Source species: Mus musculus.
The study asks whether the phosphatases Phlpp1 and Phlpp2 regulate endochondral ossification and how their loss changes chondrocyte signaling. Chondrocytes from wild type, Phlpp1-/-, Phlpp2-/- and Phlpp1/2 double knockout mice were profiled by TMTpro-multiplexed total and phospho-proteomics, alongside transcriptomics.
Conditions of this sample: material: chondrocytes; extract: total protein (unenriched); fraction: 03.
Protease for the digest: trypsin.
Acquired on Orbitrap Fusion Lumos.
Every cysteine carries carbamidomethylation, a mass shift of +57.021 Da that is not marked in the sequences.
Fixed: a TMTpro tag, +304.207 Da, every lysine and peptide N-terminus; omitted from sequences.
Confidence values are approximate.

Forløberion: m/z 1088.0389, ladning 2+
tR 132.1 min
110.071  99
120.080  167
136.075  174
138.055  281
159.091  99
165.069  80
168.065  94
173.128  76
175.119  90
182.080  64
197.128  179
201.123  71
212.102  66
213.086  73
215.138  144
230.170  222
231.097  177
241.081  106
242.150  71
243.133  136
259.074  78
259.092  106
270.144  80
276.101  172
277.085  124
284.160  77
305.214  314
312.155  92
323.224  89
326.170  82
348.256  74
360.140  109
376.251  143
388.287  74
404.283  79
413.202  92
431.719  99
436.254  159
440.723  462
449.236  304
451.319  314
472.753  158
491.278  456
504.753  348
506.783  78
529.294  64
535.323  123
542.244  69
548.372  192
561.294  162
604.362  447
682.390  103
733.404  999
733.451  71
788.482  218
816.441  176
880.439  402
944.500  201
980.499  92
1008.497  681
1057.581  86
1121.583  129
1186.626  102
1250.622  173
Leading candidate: ADLEM(ox)QIESLTEELAY, probability 99%
Molecular formula: C88[13C]7H152N18[15N]2O35S
Mass error: +0.3 ppm
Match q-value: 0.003
Protein match: Keratin, type I cytoskeletal 10 (KRT10, P13645)
Organism: Homo sapiens
Order not shown by the fragments: S9-A15
Labelled peaks: y1 +Y at 182.080; b1 +A at 376.251; b2 +D at 491.278; b3 +L at 604.362; b4 +E at 733.404; b5 +M(ox) at 880.439; b6 +Q at 1008.497; b7 +I at 1121.583; b8 +E at 1250.622; b5-CH4SO at 816.441; b6-CH4SO at 944.500; b7-CH4SO at 1057.581; b8-CH4SO at 1186.626; a1 at 348.256; a6 at 980.499; internal TEE at 360.140; immonium Y at 136.075; tag ion at 305.214